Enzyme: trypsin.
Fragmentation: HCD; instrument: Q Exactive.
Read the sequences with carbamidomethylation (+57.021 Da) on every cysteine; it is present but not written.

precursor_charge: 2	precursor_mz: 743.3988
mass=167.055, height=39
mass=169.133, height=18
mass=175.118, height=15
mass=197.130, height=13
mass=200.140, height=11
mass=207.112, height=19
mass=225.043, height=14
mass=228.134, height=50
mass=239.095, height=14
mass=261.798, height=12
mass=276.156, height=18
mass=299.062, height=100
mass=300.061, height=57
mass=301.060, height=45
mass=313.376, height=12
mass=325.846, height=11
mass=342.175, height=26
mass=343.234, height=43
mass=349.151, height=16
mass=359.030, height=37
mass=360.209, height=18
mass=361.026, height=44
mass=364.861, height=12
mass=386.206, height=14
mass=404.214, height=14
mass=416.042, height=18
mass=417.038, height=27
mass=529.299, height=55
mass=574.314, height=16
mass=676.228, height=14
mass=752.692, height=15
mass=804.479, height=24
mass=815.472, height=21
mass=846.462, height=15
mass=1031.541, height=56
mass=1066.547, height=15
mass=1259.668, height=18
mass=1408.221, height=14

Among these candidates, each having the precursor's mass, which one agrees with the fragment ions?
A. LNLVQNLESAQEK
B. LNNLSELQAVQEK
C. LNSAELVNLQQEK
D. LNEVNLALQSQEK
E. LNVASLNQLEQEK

LNNLSELQAVQEK, choice B. Matched ions (b and y): 3 for A, 7 for B, 4 for C, 3 for D and 3 for E.

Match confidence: very strong, 99%
Peak annotations:
* 200.140 = a2
* 228.134 = b2
* 276.156 = y2
* 342.175 = b3
* 386.206 = y3-H2O
* 404.214 = y3
* 574.314 = y5
* 815.472 = y7
* 1031.541 = y9